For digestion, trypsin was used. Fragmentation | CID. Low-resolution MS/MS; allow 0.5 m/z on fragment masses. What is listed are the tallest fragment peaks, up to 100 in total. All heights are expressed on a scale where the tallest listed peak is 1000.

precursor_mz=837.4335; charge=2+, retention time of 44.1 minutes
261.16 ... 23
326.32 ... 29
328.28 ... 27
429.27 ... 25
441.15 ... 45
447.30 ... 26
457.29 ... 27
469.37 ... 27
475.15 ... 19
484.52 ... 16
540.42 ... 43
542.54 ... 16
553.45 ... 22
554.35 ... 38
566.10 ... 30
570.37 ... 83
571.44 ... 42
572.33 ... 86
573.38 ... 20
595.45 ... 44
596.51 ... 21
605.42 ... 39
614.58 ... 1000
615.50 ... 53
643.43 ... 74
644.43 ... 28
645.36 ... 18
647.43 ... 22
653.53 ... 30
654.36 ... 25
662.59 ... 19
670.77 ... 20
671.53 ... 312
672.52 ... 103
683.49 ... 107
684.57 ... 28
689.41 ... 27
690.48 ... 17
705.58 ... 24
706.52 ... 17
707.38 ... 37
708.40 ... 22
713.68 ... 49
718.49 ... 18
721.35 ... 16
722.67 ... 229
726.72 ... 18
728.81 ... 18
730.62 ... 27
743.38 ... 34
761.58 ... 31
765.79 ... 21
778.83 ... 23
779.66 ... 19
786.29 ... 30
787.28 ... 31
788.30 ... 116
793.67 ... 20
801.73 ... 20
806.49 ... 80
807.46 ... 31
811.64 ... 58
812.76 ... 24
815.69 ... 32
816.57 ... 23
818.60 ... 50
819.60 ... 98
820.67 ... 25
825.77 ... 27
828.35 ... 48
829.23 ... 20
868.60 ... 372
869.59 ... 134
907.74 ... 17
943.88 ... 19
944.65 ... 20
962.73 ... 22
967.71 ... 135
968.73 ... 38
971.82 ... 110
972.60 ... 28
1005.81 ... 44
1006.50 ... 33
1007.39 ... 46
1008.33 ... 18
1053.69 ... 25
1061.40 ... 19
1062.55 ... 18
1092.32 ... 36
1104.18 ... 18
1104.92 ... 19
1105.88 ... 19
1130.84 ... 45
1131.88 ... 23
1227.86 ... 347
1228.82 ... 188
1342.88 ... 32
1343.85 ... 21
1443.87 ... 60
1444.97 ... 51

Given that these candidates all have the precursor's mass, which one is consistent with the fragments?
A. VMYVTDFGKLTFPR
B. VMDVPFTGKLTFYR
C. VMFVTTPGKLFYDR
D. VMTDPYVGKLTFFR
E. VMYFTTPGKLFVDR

D, which is VMTDPYVGKLTFFR. Matching b and y ions: 6 for A, 7 for B, 4 for C, 20 for D and 5 for E.

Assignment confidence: secure, 99%
Peak labels:
y3: 469.37
y4: 570.37
y5: 683.49
y6: 811.64
y7: 868.60
y8: 967.71
y9: 1130.84
y10: 1227.86
y10++: 614.58
y11: 1342.88
y12: 1443.87
y12++: 722.67
y13++: 788.30
b4: 447.30
b6: 707.38
b7: 806.49
b4-H2O: 429.27
b6-H2O: 689.41
y4 iso1: 571.44
y5 iso1: 684.57
b6 iso1: 708.40
b7 iso1: 807.46
y6 iso1: 812.76
y7 iso1: 869.59
y8 iso1: 968.73
y9 iso1: 1131.88
y10 iso1: 1228.82
y11 iso1: 1343.85
y12 iso1: 1444.97